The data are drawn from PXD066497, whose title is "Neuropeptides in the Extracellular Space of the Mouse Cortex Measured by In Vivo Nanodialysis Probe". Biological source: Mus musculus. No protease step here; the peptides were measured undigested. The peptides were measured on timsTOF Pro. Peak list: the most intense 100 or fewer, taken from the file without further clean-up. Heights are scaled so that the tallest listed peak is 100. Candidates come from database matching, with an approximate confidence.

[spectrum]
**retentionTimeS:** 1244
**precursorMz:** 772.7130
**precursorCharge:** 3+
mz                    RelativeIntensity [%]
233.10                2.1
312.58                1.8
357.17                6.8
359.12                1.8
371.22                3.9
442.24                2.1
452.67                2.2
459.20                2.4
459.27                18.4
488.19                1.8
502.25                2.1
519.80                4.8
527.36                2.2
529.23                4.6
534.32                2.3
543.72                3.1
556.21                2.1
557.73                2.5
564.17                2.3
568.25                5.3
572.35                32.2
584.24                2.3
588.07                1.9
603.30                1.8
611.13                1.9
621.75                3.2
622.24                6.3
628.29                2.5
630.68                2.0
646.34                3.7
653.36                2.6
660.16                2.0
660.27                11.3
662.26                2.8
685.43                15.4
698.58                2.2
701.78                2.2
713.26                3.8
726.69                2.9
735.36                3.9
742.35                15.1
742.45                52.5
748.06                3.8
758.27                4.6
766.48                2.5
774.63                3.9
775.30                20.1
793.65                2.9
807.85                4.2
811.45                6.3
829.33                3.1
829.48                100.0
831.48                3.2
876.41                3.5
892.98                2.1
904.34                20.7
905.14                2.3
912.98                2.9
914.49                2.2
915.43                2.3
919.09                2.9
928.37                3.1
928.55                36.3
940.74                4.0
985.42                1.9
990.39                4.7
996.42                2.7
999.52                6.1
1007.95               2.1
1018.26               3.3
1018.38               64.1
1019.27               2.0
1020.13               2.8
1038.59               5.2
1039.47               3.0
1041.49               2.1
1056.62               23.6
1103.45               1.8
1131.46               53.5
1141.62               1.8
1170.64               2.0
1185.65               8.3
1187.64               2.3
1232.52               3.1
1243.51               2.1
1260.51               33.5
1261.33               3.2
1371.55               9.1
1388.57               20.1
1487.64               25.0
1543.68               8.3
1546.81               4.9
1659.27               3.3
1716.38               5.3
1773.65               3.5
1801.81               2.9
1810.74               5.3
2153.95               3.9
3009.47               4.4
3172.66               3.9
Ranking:
#1 RENEMDENLEQVSGIIGNLR (prob. 99%)
Mods: none
Theoretical neutral mass: 2315.1176 Da
Precursor mass error: -0.2 ppm
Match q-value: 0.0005
Protein match: Synaptosomal-associated protein 25 (Snap25, P60879)
Location: 142-161
Organism: Mus musculus
Order not shown by the fragments: R1-E4, G17-R20
Interpreted peaks:
y4 459.27
y5 572.35
y6 685.43
y7 742.45
y8 829.48
y9 928.55
y10 1056.62
y11 1185.65
b4 529.23
b5 660.27
b6 775.30
b7 904.34
b7 2+ 452.67
b8 1018.38
b9 1131.46
b10 1260.51
b11 1388.57
b12 1487.64
y10-H2O 1038.59
y10-H2O 2+ 519.80
b6-NH3 758.27
b9-NH3 2+ 557.73
b10-H2O 2+ 621.75
b10-NH3 2+ 622.24
a8 990.39
int. DEN 359.12